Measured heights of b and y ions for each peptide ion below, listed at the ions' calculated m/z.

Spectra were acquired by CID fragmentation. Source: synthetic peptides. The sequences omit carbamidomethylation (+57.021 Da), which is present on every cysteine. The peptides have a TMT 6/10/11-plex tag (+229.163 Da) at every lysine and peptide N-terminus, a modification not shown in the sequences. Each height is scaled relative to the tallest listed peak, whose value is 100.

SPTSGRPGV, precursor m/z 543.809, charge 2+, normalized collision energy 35
    408.232 100 b6 2+
    572.315 97 y6
    770.416 74 y8
    515.303 46 b3
    317.202 37 b1
    272.160 20 y3
    485.283 11 y5
    659.356 9 b5
    602.335 7 b4
    815.457 5 b6
    286.661 3 y6 2+
    385.711 3 y8 2+
    456.759 3 b7 2+
    175.108 2 y2
    428.262 2 y4
    673.363 2 y7
    912.510 2 b7

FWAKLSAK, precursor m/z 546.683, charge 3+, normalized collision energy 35
    631.405 100 y7 2+
    631.887 94 b7 2+
    496.310 91 b4 2+
    538.366 51 y6 2+
    377.239 46 b1
    534.345 43 y3
    502.847 41 y5 2+
    596.368 39 b6 2+
    647.429 35 y4
    552.852 29 b5 2+
    447.313 25 y2
    376.276 20 y1
    634.355 15 b3
    563.318 13 b2
    1104.697 5 b5
    1004.687 2 y5

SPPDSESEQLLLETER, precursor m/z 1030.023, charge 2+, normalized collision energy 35
    871.926 100 y15 2+
    1433.712 88 y12
    626.335 51 b4
    1742.844 39 y15
    1001.563 31 y8
    1217.637 17 y10
    760.420 14 y6
    1412.711 13 b11
    873.504 12 y7
    842.409 11 b6
    647.336 10 y5
    405.209 9 y3
    823.399 9 y14 2+
    929.441 9 b7
    1299.627 9 b10
    317.202 8 b1
    1645.792 8 y14
    1186.542 7 b9
    1346.680 7 y11
    673.844 6 y11 2+
    1058.484 6 b8
    1654.837 6 b13
    713.367 5 b5
    1548.739 5 y13
    1884.928 5 b15
    534.252 4 y4
    1130.605 3 y9
    1525.795 3 b12
    774.873 2 y13 2+
    414.255 1 b2

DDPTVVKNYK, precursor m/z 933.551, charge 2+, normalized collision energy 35
    703.942 100 y8 2+
    1406.877 39 y8
    460.224 38 b2
    761.456 33 y9 2+
    745.916 32 b9 2+
    345.197 24 b1
    376.276 17 y1
    856.461 12 b6
    1010.640 9 y4
    757.393 8 b5
    1109.708 8 y5
    1521.904 6 y9
    653.382 5 y3
    655.416 5 y7 2+
    658.325 4 b4
    664.385 4 b8 2+
    539.339 3 y2
    604.892 3 y6 2+
    1208.777 3 y6
    1213.719 3 b7
    555.358 2 y5 2+
    557.277 2 b3
    1327.762 2 b8
    1490.826 2 b9
    1309.824 1 y7